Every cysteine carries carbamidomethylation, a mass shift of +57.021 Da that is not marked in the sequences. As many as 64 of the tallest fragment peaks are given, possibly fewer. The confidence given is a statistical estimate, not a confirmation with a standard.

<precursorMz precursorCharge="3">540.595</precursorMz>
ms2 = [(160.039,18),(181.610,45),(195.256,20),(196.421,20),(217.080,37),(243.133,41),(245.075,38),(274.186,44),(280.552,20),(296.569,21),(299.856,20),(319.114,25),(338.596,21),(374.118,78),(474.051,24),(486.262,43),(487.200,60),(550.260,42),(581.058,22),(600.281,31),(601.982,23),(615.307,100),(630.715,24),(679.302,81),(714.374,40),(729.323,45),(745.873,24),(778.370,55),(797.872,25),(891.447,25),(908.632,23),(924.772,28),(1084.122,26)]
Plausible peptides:
1) DEELLELVEM[+15.9949]EVR: secure
Calculated monoisotopic mass: 1618.7760 Da
Bonds covered: 9 of 12
Peptide ends: one end was not made by the enzyme
Order not fixed by the main ion series: D1-E2, M10-E11, V12-R13
Peak assignments:
m/z 217.080: a2
m/z 243.133: int(EL)
m/z 245.075: b2
m/z 274.186: y2
m/z 374.118: b3
m/z 486.262: y4-CH4SO
m/z 487.200: b4
m/z 550.260: y4
m/z 600.281: b5
m/z 615.307: y5-CH4SO
m/z 679.302: y5
m/z 714.374: y6-CH4SO
m/z 729.323: b6
m/z 778.370: y6
m/z 891.447: y7

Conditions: Proteolysis: trypsin. Instrument = Orbitrap Fusion Lumos; fragmentation = HCD.